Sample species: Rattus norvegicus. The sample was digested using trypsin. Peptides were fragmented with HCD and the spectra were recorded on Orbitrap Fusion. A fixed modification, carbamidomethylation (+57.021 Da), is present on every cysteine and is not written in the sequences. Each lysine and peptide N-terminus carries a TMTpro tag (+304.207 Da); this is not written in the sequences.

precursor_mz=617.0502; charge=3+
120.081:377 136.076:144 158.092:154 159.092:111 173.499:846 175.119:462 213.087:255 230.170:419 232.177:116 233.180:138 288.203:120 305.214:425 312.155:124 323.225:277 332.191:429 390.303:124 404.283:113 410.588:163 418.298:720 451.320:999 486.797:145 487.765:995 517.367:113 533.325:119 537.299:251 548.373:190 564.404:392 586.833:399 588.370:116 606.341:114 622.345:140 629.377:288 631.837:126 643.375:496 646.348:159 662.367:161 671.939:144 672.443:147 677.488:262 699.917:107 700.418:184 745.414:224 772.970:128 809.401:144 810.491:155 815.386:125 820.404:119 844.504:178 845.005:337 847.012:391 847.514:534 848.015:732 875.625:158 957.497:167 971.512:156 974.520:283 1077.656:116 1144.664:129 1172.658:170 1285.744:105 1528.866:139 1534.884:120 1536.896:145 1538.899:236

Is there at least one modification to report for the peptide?
Modifications to report: none.

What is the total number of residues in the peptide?
Peptide length = 11 residues.

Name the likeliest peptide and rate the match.
SDRVPDVVLIK
Match confidence: 0.99
Close rivals: none

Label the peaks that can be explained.
305.214 (whole tag); 312.155 (int VPD); 332.191 (b3++); 451.320 (y1); 487.765 (b6++); 537.299 (b7++); 564.404 (y2); 586.833 (b8++); 643.375 (b9++); 646.348 (b3-NH3); 671.939 (y9++); 672.443 (y9++ 13C); 677.488 (y3); 699.917 (b10++); 745.414 (b4-NH3); 875.625 (y5); 957.497 (b6-NH3); 974.520 (b6); 1144.664 (a8); 1172.658 (b8); 1285.744 (b9)

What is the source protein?
60S ribosomal export protein NMD3 (Nmd3, F6PUQ7), residues 437 to 447.

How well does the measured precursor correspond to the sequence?
Taking 617.0516 as the calculated m/z, the error equals -2.3 ppm.

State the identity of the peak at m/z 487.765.
You are looking at b6++ at m/z 487.765, which corresponds to the first 6 residues (SDRVPD), charge 2+.

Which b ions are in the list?
b3, b6, b7, b8, b9 and b10.